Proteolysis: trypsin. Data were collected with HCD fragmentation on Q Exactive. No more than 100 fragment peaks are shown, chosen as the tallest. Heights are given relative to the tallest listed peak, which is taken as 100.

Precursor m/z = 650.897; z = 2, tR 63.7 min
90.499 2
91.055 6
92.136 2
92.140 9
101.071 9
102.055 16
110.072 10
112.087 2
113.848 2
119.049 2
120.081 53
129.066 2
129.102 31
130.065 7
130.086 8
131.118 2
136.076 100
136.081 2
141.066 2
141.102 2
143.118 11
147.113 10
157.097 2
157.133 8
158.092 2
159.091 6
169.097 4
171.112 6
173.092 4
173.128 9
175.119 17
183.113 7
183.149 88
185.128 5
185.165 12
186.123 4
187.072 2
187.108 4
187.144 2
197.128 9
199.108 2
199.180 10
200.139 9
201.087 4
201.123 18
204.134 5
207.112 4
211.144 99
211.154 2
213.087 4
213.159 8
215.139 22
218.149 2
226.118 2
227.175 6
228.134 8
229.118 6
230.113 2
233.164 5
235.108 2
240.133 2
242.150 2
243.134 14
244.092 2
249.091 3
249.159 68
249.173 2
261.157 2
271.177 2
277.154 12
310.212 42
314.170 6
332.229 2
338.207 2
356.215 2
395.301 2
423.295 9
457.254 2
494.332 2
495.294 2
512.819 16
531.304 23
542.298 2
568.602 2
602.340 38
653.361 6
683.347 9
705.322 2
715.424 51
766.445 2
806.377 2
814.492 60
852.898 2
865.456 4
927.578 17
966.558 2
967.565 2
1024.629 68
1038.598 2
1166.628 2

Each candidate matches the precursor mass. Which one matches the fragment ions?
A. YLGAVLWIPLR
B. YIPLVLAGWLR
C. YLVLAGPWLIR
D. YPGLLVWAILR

Answer: B
Matches (b and y ions) = 4 for A, 9 for B, 4 for C and 1 for D.

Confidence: 99%
Annotation: internal AG-CO (101.071) | R-NH3 immonium (112.087) | internal AG (129.066) | Y immonium (136.076) | internal LA-CO (157.133) | y1-NH3 (158.092) | W immonium (159.091) | y1 (175.119) | internal IP-CO (183.149) | internal LA (185.128) | internal LV-CO (185.165) | internal IP (211.144) | internal LV (213.159) | internal LAG (242.150) | a2 (249.159) | y2-NH3 (271.177) | b2 (277.154) | internal PLV (310.212) | internal IPLV (423.295) | y3-NH3 (457.254) | internal PLVLA (494.332) | y9++ (512.819) | y4 (531.304) | y5 (602.340) | y6 (715.424) | y7 (814.492) | y8 (927.578) | y9 (1024.629)